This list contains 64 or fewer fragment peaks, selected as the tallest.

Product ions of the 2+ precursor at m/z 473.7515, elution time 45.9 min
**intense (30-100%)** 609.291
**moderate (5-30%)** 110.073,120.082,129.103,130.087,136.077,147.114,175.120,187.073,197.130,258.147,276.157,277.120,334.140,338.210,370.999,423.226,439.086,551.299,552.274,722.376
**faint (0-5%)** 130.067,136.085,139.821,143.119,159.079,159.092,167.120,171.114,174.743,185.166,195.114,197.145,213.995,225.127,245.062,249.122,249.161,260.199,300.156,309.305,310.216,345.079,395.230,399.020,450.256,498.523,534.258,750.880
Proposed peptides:
1. [-17.0265]-QLLGEFEK (0.99)
PTMs: cyclisation to pyroglutamate on the N-terminus
Elemental formula: C44H67N9O14
Theoretical neutral mass: 945.4807 Da
Precursor error: +8.1 ppm
Source protein: Protein OS-9 (OS9, Q13438)
Peak assignments: immonium F at 120.082, y1-H2O at 129.103, y1-NH3 at 130.087, internal LG-CO at 143.119, y1 at 147.114, internal GE-CO at 159.079, internal LG at 171.114, internal GE at 187.073, a2 at 197.130, b2 at 225.127, y2-H2O at 258.147, y2 at 276.157, internal EF at 277.120, internal LGE at 300.156, a3 at 310.216, internal GEF at 334.140, b3 at 338.210, b4 at 395.230, y3 at 423.226, y4-H2O at 534.258, y4 at 552.274, y5 at 609.291, y6 at 722.376

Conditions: Sample source (organism): Homo sapiens. Digestion: trypsin. Frag. method: HCD.